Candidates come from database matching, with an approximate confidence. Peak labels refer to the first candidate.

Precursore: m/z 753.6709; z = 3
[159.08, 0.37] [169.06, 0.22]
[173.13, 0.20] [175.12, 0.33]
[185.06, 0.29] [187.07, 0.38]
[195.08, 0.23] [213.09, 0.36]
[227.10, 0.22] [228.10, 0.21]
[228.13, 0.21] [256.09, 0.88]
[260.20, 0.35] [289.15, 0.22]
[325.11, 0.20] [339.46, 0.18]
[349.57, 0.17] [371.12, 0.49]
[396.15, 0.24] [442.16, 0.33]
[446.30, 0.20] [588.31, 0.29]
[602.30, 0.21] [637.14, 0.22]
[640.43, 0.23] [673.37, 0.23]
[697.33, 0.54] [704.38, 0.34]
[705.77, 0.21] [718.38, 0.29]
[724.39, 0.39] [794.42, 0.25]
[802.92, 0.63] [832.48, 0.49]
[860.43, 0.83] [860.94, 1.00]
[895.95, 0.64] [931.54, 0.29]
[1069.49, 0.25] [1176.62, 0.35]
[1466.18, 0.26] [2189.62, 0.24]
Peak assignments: 260.20 [y2 +LK]; 446.30 [y4 +SV]; 704.38 [y6 +EE]; 832.48 [y7 +K]; 931.54 [y8 +V]; 588.31 [y10^2 +DE]; 673.37 [y12^2 +GL]; 802.92 [y15^2 +TGT]; 860.43 [y16^2 +D]; 895.95 [y17^2 +A]; 187.07 [b2 +AD]; 794.42 [y15-NH3^2]; 169.06 [b2-H2O]; 256.09 [b3-H3PO4]; 371.12 [b4-H3PO4]; 442.16 [b5-H3PO4]; 159.08 [a2]; 860.94 [y16^2 13C]
Best candidate: ADS(ph)DADTGTGLDEVKEESVLK (almost certain, 99%)
Modified residues: phosphorylation on S3
Formula: C89H148N23O43P
Monoisotopic mass: 2257.9839 Da
Precursor mass error: +3.1 ppm
Share of listed intensity explained: 57%
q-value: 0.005
Source protein: Neurofilament protein (NF220, Q25388)
Neutral mass: 2257.991 Da

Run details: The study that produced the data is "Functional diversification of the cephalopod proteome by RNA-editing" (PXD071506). Species listed for the study: Homo sapiens and Doryteuthis pealeii. Peptides were generated by digestion with trypsin. Recorded with HCD fragmentation (instrument: Orbitrap Exploris 480).